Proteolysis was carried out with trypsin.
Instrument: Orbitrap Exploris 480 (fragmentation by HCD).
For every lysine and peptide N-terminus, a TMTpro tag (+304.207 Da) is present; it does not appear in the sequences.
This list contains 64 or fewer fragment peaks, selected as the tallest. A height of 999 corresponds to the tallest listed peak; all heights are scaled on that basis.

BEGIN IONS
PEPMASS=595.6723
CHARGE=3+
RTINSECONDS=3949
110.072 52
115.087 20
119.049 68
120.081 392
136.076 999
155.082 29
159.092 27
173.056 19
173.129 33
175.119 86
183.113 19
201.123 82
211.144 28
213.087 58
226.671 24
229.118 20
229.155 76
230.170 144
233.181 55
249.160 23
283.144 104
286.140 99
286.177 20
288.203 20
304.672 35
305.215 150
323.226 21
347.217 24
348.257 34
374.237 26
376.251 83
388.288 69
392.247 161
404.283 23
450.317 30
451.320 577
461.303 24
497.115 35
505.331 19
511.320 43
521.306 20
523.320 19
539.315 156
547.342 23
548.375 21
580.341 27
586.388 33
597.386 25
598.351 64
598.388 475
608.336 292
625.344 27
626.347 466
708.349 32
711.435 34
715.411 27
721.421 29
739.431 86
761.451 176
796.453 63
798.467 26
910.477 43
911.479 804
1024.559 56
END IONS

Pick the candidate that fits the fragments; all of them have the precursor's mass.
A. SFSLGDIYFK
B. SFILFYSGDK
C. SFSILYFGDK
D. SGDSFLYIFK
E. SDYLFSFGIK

A; SFSLGDIYFK. Ion matches (b and y): 11 for A, 3 for B, 6 for C, 4 for D and 2 for E.

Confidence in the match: 99%
Fragment ions:
ion	m/z
y1	451.320
y2	598.388
y3	761.451
y7++	580.341
b1	392.247
b2	539.315
b3	626.347
b4	739.431
b5	796.453
b6	911.479
b7	1024.559
b2-H2O	521.306
b3-H2O	608.336
b4-H2O	721.421
a2	511.320
a3	598.351
a4	711.435
GD internal	173.056
SL-CO internal	173.129
SL-H2O internal	183.113
SL internal	201.123
DI internal	229.118
LGD internal	286.140
immonium F	120.081
immonium Y	136.076
tag ion	305.215